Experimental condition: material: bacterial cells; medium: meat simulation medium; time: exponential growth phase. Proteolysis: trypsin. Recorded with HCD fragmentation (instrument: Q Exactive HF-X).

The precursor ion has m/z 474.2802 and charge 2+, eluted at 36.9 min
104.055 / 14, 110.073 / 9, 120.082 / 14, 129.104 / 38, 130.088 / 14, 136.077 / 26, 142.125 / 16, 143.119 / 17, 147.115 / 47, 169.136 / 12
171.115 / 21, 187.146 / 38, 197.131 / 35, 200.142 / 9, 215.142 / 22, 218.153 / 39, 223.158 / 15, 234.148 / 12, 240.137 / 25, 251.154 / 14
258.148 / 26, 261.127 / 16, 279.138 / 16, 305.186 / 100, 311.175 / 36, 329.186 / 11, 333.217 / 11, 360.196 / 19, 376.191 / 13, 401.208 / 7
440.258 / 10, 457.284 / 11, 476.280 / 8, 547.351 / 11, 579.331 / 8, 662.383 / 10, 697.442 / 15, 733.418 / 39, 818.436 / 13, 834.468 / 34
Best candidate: ITADTLVSK (confident, 99%)
Error: +13.0 ppm
Share of listed intensity explained: 37%
Backbone bonds with an ion: 7 of 8
Source protein: Peptide-binding protein (KII88_05090, A0AB35FZD4)
Position in protein: 389-397
Taxon: Leuconostoc gelidum
Residues the ladder does not order: T5-L6
Matched peaks: 129.104 y1-H2O, 130.088 y1-NH3, 147.115 y1, 187.146 a2, 197.131 b2-H2O, 215.142 b2, 234.148 y2, 333.217 y3, 401.208 b4, 547.351 y5, 662.383 y6, 733.418 y7, 834.468 y8